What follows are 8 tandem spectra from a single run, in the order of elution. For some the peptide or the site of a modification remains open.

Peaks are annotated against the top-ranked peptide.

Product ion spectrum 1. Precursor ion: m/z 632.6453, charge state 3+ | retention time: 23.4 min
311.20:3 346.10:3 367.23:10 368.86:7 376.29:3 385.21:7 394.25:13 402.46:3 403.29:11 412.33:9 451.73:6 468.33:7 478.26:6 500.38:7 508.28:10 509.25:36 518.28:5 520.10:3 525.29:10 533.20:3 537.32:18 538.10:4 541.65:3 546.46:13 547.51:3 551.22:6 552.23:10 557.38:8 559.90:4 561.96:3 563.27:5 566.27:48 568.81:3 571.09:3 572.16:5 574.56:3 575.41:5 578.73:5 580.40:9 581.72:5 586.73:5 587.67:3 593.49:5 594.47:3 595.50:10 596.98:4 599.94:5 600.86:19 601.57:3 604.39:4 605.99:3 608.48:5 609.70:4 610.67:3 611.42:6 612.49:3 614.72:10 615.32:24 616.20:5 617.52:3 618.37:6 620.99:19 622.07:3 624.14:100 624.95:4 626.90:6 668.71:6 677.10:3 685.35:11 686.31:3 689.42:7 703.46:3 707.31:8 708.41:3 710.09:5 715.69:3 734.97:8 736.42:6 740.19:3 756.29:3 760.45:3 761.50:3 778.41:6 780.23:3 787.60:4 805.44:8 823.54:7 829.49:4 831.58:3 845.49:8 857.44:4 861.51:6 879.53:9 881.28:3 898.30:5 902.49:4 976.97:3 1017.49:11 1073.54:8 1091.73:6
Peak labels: 367.23: b(1)+; 403.29: y(3)-H2O+ or b(6)++; 468.33: b(2)+; 478.26: y(4)+; 508.28: b(3)-NH3+; 509.25: b(8)++; 525.29: b(3)+; 537.32: y(10)-H2O++; 546.46: y(10)++; 595.50: b(10)++; 604.39: b(4)-H2O+; 707.31: y(6)+; 736.42: b(5)+; 778.41: y(7)+; 805.44: b(6)+; 879.53: y(8)+; 902.49: b(7)+; 1017.49: b(8)+
Interpretation: [+229.1629]-HTGPNS[-18.0106]PDTANDGFVR (60%); alternatively [+229.1629]-HTGPNSPD[-18.0106]TANDGFVR (25%); alternatively anything else (15%)
Positional isomers that this scan does not fully resolve.

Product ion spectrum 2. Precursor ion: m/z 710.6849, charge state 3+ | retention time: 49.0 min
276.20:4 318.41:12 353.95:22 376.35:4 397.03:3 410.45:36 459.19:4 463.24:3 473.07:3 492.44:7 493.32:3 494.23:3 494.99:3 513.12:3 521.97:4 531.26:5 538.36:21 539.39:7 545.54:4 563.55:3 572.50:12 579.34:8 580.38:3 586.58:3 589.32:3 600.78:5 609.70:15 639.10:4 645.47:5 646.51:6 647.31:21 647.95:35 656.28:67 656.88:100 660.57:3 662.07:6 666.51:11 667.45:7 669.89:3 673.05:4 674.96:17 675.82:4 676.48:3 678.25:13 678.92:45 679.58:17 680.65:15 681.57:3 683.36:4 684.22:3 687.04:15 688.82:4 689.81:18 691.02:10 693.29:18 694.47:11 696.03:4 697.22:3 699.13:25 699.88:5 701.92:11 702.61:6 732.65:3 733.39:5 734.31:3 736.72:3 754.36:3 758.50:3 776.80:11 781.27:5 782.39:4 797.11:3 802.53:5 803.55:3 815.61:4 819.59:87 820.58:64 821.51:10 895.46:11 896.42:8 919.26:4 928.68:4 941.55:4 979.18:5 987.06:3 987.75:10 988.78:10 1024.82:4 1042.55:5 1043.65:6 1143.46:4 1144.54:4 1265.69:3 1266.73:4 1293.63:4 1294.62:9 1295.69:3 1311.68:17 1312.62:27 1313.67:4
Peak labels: 276.20: y(2)+; 318.41: b(5)++; 353.95: b(6)++; 410.45: b(7)++; 492.44: y(4)+; 521.97: y(9)++; 538.36: b(4)+; 539.39: b(4)+ isotope; 572.50: y(10)++; 579.34: y(5)+; 580.38: y(5)+ isotope; 647.31: y(12)-H2O++; 656.28: y(12)++; 666.51: y(6)+ or b(12)-H2O++; 776.80: b(14)++; 781.27: y(7)+; 797.11: y(15)++; 819.59: b(7)+; 895.46: y(8)+; 896.42: y(8)+ isotope; 987.75: b(9)+; 1042.55: y(9)+; 1143.46: y(10)+; 1294.62: y(12)-NH3+; 1295.69: y(12)-NH3+ isotope; 1311.68: y(12)+
Interpretation: [+229.1629]-GPPGPALPATM[+15.9949]NN[+0.9840]SSSETR (80%); alternatively [+229.1629]-GPPGPALPATM[+15.9949]N[+0.9840]NSSSETR (15%)
Positional isomers that this scan does not fully resolve.
Protein match: Condensin complex subunit 2 (NCAPH, Q15003); Organism: Homo sapiens

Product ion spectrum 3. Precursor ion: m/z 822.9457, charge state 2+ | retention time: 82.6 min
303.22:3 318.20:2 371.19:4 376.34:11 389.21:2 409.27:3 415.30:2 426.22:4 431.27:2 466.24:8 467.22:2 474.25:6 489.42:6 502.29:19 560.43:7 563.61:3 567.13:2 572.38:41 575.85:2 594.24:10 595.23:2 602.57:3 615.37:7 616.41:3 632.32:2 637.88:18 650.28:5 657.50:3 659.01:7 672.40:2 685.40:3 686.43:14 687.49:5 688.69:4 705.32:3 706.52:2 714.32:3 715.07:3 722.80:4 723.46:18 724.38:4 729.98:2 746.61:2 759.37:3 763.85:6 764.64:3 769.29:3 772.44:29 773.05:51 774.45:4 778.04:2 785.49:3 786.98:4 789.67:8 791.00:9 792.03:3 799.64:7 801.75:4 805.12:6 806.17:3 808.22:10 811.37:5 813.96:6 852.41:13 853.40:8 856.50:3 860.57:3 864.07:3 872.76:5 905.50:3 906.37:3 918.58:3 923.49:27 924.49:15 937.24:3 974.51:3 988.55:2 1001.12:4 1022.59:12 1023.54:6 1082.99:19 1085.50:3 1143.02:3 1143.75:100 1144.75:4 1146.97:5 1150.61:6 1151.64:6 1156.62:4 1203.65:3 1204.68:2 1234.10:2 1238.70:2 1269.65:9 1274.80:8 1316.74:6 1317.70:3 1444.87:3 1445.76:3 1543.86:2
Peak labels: 371.19: b(4)+; 376.34: y(1)+; 474.25: a(5)+; 489.42: y(2)+; 502.29: b(5)+; 560.43: y(3)+; 572.38: y(8)++; 637.88: y(9)++; 729.98: y(11)++; 772.44: y(5)-NH3+; 789.67: y(5)+; 856.50: b(8)+; 918.58: y(6)+; 1085.50: b(10)+; 1143.75: y(8)+; 1144.75: y(8)+ isotope; 1156.62: b(11)+; 1269.65: b(12)+; 1274.80: y(9)+
Interpretation: ADALMPQETQALK[+229.1629] (99%)
Cleavages seen: 8 of 12; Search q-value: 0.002; Protein match: Septin-1 (SEPTIN1, Q8WYJ6); Organism: Homo sapiens

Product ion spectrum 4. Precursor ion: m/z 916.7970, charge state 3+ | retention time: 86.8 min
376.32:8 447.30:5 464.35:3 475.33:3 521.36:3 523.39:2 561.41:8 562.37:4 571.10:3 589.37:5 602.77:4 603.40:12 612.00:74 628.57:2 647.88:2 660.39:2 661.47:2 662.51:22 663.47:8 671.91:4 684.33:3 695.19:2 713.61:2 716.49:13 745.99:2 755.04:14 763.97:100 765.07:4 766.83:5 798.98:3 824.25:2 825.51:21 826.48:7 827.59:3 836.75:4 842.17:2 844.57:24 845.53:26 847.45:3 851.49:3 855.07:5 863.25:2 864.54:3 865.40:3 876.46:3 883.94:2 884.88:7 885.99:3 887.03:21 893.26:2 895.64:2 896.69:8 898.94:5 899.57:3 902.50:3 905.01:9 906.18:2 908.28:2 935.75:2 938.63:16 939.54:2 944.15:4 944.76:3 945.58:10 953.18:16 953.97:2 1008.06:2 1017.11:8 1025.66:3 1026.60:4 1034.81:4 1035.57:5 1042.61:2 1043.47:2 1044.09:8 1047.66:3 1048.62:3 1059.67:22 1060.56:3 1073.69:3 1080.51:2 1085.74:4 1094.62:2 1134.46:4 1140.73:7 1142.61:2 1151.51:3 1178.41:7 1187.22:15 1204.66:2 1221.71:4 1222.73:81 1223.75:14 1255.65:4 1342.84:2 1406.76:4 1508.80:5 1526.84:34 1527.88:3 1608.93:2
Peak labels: 376.32: y(1)+; 475.33: b(3)+; 561.41: y(3)+; 562.37: y(3)+ isotope; 603.40: b(4)+; 612.00: b(9)++; 660.39: b(10)++; 662.51: y(4)+; 663.47: y(4)+ isotope; 671.91: y(10)++; 716.49: b(5)+; 755.04: y(12)-H2O++; 763.97: y(12)++; 825.51: y(5)+; 844.57: b(6)+; 845.53: y(13)++; 902.50: y(14)++; 938.63: y(6)+; 939.54: y(6)+ isotope; 945.58: b(7)+; 953.18: y(15)++; 1017.11: y(16)++; 1025.66: y(7)+; 1044.09: b(17)++; 1059.67: b(8)+; 1060.56: b(8)+ isotope; 1073.69: y(17)++; 1094.62: b(18)++; 1140.73: y(8)+; 1187.22: b(20)++; 1204.66: b(9)-H2O+; 1222.73: b(9)+; 1223.75: b(9)+ isotope; 1255.65: y(9)+; 1342.84: y(10)+; 1406.76: b(11)+; 1508.80: y(12)-H2O+; 1526.84: y(12)+; 1527.88: y(12)+ isotope; 1608.93: b(13)+
Interpretation: [+229.1629]-SSAQLQTNYPSSDN[+0.9840]SLYTNAK[+229.1629] (90%)
Cleavages seen: 17 of 20; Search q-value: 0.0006; Protein match: Protein max (MAX, P61244); Organism: Homo sapiens

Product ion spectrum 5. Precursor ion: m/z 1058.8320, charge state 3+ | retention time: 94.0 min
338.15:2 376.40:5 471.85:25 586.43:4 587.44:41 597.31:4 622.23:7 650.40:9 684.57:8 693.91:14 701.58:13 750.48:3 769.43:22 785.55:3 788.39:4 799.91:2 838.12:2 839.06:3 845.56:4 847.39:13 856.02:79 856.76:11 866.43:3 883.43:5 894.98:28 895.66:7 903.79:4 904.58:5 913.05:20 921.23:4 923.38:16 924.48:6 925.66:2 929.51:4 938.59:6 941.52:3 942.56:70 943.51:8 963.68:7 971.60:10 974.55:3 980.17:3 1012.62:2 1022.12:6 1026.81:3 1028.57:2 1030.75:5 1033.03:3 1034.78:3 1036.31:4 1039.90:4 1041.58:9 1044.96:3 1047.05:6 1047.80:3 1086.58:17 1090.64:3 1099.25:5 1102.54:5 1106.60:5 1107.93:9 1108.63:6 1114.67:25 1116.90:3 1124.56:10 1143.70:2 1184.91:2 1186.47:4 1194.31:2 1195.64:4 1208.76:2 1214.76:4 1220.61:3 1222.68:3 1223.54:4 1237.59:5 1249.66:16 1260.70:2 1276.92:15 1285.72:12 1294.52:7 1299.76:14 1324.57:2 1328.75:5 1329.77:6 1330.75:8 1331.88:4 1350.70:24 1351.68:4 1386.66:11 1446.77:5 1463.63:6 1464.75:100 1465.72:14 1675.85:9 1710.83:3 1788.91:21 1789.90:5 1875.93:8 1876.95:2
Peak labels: 376.40: y(1)+; 471.85: y(7)++; 587.44: y(3)+; 650.40: y(11)++; 693.91: y(12)++; 701.58: y(4)+; 750.48: y(13)++; 785.55: b(5)+; 845.56: y(6)+; 856.02: y(15)++; 894.98: b(13)++; 913.05: y(16)++; 929.51: b(14)-H2O++; 938.59: b(14)++; 942.56: y(7)+; 963.68: y(17)++; 971.60: b(6)+; 1086.58: b(7)+; 1102.54: y(19)++; 1114.67: y(9)+; 1194.31: b(20)++; 1195.64: y(20)++; 1249.66: b(8)+; 1285.72: b(22)-H2O++; 1299.76: y(11)+; 1350.70: b(9)+; 1351.68: b(9)+ isotope; 1386.66: y(12)+; 1446.77: b(10)-H2O+; 1464.75: b(10)+; 1465.72: b(10)+ isotope; 1675.85: b(12)+; 1788.91: b(13)+; 1789.90: b(13)+ isotope; 1875.93: b(14)+; 1876.95: b(14)+ isotope
Interpretation: [+229.1629]-ND[-18.0106]QDTWDYTNPNLSGQGDPGSNPNK[+229.1629] (65%); alternatively [+229.1629]-NDQD[-18.0106]TWDYTNPNLSGQGDPGSNPNK[+229.1629] (15%); alternatively anything else (20%)
Positional isomers that this scan does not fully resolve.

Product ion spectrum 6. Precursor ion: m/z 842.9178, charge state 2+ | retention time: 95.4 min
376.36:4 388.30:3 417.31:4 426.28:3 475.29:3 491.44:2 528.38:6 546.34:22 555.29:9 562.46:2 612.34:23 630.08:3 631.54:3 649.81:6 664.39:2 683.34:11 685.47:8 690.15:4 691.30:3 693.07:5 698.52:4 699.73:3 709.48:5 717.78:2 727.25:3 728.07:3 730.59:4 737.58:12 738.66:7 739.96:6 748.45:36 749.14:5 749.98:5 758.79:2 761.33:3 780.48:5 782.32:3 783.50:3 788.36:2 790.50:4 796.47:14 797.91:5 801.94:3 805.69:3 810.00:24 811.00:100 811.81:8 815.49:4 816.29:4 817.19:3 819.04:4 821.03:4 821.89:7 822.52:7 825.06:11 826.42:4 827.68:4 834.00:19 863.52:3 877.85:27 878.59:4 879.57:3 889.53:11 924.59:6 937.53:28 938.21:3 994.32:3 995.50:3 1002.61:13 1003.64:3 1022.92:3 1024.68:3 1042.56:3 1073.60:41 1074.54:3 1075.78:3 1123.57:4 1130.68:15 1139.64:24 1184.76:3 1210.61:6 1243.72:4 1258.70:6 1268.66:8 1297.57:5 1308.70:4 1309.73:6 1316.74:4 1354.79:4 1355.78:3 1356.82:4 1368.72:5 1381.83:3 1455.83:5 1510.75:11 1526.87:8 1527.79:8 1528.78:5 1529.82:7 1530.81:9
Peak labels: 388.30: b(2)+; 417.31: y(3)+; 475.29: b(3)+; 528.38: y(4)-H2O+; 546.34: y(4)+; 709.48: b(5)+; 748.45: y(6)+; 822.52: b(6)+; 834.00: prec-H2O++; 863.52: y(7)+; 937.53: b(7)+; 1024.68: b(8)+; 1123.57: y(9)+; 1139.64: b(9)+; 1210.61: y(10)+; 1268.66: b(10)+; 1297.57: y(11)+; 1368.72: y(12)+; 1381.83: b(11)+; 1510.75: b(12)+
Interpretation: [+229.1629]-SASSFLDSDELER (99%)
Cleavages seen: 12 of 12; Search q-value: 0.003; Protein match: RNA-binding protein 39 (RBM39, Q14498); Organism: Homo sapiens; Termini: one end was not made by the enzyme

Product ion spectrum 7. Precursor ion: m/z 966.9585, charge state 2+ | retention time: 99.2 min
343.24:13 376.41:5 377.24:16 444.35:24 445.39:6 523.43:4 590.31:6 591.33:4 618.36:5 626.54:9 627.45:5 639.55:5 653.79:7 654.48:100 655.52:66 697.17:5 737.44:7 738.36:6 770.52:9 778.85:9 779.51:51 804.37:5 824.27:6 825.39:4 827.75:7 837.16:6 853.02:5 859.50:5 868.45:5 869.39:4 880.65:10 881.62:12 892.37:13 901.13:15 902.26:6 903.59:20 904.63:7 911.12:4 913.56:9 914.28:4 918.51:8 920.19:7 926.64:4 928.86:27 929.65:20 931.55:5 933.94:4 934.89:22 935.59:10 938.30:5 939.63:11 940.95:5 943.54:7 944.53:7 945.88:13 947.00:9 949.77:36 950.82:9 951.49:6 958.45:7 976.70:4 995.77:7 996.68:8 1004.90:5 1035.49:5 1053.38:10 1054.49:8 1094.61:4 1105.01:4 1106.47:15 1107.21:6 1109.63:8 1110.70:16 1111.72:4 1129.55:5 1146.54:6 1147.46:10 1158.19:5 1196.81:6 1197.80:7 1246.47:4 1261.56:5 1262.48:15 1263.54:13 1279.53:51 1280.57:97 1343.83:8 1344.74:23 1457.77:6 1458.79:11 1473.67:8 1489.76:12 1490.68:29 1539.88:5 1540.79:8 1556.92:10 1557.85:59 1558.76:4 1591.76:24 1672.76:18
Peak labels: 343.24: b(1)+; 377.24: y(3)+; 444.35: b(2)+; 445.39: b(2)+ isotope; 523.43: b(3)-H2O+; 590.31: y(5)+; 626.54: a(4)+; 654.48: b(4)+; 737.44: y(6)+; 824.27: y(7)+; 880.65: b(6)+; 938.30: y(8)+; 1035.49: y(9)-H2O+; 1053.38: y(9)+; 1054.49: y(9)+ isotope; 1109.63: b(8)+; 1196.81: b(9)+; 1261.56: y(11)-H2O+; 1262.48: y(11)-NH3+; 1263.54: y(11)-NH3+ isotope; 1279.53: y(11)+; 1343.83: b(10)+; 1457.77: b(11)+; 1489.76: y(13)+; 1539.88: b(12)-NH3+; 1556.92: b(12)+
Interpretation: [+229.1629]-LTPLPEDNSM[+15.9949]NVDQD (99%)
Cleavages seen: 10 of 14; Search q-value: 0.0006; Protein match: DNA-dependent protein kinase catalytic subunit (PRKDC, P78527); Organism: Homo sapiens; Termini: one end was not made by the enzyme

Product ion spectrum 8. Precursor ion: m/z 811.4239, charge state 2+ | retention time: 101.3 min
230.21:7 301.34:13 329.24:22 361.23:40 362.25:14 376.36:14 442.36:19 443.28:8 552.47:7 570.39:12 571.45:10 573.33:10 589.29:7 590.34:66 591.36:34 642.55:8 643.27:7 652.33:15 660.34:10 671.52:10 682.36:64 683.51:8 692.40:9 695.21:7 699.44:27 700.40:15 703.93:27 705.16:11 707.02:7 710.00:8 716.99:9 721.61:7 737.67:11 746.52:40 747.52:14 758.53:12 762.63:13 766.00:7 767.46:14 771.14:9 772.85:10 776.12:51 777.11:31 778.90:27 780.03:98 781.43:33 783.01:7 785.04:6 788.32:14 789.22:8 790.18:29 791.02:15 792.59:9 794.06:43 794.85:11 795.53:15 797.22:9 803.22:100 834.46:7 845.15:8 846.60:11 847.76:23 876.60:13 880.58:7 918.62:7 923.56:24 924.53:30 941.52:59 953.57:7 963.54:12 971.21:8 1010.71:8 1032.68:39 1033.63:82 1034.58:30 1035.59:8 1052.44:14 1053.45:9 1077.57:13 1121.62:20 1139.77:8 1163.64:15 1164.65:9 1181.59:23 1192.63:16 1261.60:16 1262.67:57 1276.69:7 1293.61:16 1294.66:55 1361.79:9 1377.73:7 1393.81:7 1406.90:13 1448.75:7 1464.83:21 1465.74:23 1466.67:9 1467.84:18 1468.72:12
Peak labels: 301.34: a(1)+; 329.24: b(1)+; 361.23: y(3)+; 362.25: y(3)+ isotope; 442.36: b(2)+; 552.47: b(3)-H2O+; 570.39: b(3)+; 573.33: y(5)-NH3+; 590.34: y(5)+; 591.36: y(5)+ isotope; 671.52: a(4)+; 682.36: b(4)-NH3+; 683.51: b(4)-NH3+ isotope; 699.44: b(4)+; 700.40: b(4)+ isotope; 776.12: y(7)+; 777.11: y(7)+ isotope; 846.60: b(5)+; 923.56: y(8)+; 1032.68: b(7)+; 1052.44: y(9)+; 1053.45: y(9)+ isotope; 1261.60: b(9)+; 1276.69: y(11)-NH3+; 1293.61: y(11)+
Interpretation: [+229.1629]-VLQQ[+0.9840]FADNDVSR (95%)
Cleavages seen: 7 of 11; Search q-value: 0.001; Protein match: Peroxisomal multifunctional enzyme type 2 (HSD17B4, P51659); Organism: Homo sapiens

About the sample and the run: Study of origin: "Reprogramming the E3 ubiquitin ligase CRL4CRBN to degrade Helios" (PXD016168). The biological material was derived from Homo sapiens. Enzymatic digestion was performed using trypsin. Instrument: Orbitrap Fusion Lumos; fragmentation: CID. Expect fragment mass errors of up to 0.5 m/z.